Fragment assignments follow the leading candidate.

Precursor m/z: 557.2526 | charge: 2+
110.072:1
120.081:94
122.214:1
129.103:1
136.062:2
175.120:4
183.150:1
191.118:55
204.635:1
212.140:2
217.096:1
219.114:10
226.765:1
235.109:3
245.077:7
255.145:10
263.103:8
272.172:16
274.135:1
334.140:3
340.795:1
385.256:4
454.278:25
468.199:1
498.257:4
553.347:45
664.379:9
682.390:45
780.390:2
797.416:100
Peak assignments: 120.081 imm. F | 175.120 y1 | 191.118 a2 | 219.114 b2 | 235.109 int FD-CO | 245.077 int DE | 255.145 y2-NH3 | 263.103 int FD | 272.172 y2 | 334.140 b3 | 385.256 y3 | 454.278 y4-H3PO4 | 553.347 y5-H3PO4 | 682.390 y6-H3PO4 | 797.416 y7-H3PO4
Likeliest peptide: AFDEVS[+79.9663]LPR (prob. 99%)
PTMs: phosphorylation on S6
Elemental formula: C46H73N12O18P
Matched intensity: 93%
Cleavages seen: 5 of 8
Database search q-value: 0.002
Organism: Exaiptasia diaphana
Residues the ladder does not order: A1-F2, E4-S6

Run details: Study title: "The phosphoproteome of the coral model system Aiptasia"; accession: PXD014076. The sample is from Exaiptasia diaphana. Recorded for this sample: material: whole anemones; extract: TiO2 phosphopeptide enrichment after high pH fractionation. Protein cleavage by trypsin. Fragment peaks have been charge-reduced to 1+ wherever their charge could be determined.